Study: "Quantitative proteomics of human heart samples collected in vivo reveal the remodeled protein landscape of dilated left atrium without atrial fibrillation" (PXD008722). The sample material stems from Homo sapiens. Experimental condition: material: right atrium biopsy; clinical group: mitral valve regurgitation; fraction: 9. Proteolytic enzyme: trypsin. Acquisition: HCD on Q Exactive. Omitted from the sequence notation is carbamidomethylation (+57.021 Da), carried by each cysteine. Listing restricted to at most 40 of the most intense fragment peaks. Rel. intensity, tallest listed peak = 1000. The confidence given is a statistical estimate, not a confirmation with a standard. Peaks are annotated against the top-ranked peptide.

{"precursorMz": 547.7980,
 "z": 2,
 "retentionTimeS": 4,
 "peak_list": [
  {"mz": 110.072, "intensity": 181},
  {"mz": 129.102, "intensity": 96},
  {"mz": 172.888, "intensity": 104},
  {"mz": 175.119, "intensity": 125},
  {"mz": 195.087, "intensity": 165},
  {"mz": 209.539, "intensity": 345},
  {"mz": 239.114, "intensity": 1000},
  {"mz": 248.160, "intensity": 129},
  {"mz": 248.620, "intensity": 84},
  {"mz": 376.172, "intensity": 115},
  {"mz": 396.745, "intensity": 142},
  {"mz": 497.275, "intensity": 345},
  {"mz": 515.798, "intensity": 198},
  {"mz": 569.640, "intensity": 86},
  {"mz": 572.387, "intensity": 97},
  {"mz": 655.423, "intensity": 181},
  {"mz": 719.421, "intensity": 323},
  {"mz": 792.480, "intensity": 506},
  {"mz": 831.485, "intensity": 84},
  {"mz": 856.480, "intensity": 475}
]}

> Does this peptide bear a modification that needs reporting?
Yes, the peptide is modified: oxidation on M4.

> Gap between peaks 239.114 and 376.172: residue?
The spacing comes out at 137.058. That corresponds to histidine (H), residue mass 137.059.

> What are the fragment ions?
110.072 immonium H, 129.102 y1-18, 239.114 b2, 376.172 b3, 497.275 y8^2, 515.798 p-64^2, 572.387 y5, 655.423 y6-64, 719.421 y6, 792.480 y7-64, 856.480 y7

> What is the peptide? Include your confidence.
THHM[Oxidation]GVIRK
Match confidence: 99%
Not ruled out: none in contention

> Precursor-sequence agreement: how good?
Error in ppm: 0.0 (calculated m/z 547.7980).

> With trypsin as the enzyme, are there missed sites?
Yes, 1; the enzyme did not cut after R8.

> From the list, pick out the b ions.
b2 and b3.

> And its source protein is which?
Iron-sulfur cluster assembly factor IBA57, mitochondrial (IBA57, Q5T440), residues 269 to 277.